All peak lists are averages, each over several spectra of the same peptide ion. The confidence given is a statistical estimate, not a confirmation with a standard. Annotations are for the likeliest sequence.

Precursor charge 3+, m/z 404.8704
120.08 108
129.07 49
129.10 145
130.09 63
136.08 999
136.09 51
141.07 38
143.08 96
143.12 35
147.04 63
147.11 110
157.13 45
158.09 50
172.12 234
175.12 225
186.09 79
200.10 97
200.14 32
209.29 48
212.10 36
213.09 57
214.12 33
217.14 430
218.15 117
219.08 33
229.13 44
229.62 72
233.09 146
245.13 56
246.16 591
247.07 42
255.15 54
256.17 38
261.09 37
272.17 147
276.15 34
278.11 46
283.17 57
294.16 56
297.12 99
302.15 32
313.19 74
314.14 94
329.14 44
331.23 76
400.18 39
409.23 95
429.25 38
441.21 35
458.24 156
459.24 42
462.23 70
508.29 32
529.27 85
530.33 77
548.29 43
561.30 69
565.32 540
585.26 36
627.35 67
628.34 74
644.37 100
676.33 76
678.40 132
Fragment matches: 175.12 is y1; 246.16 is y2; 458.24 is y4; 229.62 is y4^2; 529.27 is y5; 628.34 is y6; 143.08 is b2; 214.12 is b3; 329.14 is b4; 400.18 is b5; 585.26 is b7; 158.09 is y1-17; 229.13 is y2-17; 441.21 is y4-17; 459.24 is y4 13C
Proposed sequence: AAADAGQVAPDAR (confident)
Chemical formula: C49H81N17O19; Calculated mass: 1211.5895 Da; Protein match: Uncharacterized protein YbgS (ybgS, P0AAV6); Protein positions: 38-50; Taxon: Escherichia coli; Order not shown by the fragments: G6-Q7, P10-D11

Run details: Taxon: Escherichia coli. Spectra were acquired by HCD fragmentation.